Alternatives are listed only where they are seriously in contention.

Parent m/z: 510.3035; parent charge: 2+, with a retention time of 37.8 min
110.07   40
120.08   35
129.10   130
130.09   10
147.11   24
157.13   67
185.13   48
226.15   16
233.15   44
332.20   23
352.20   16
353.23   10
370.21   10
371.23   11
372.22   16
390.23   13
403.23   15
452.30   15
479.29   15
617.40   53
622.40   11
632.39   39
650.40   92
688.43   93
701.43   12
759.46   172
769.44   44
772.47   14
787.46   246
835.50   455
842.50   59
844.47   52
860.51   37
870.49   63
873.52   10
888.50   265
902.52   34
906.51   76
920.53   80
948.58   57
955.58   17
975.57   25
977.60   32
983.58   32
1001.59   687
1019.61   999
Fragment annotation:
233.15  y2
370.21  y3
920.53  y8
353.23  b3
452.30  b4
650.40  b6
787.46  b7
888.50  b8
352.20  y3-H2O
403.23  y7-H2O 2+
902.52  y8-H2O
632.39  b6-H2O
769.44  b7-H2O
870.49  b8-H2O
622.40  a6
759.46  a7
860.51  a8
110.07  imm(H)
Likeliest peptide: VPRVPTHTL [0.99]
Modifications: none; Molecular formula: C46H78N14O12; Bond coverage: 6 of 8; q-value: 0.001; Protein's organism: Homo sapiens; Neutral mass: 1018.592 Da
Looks chimeric with: ALFAKVAATK (2+, m/z 510.32): y1 147.11, b2 185.13, b3 332.20, y4 390.23, y6 617.40, y7 688.43, b7 701.43, b8 772.47, y8 835.50, b9 873.52, y9 948.58

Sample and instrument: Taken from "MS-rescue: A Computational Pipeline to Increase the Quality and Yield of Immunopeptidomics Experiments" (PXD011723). Organism of origin: Homo sapiens. The peptides were measured without protease digestion. Data were collected on Orbitrap Fusion Lumos.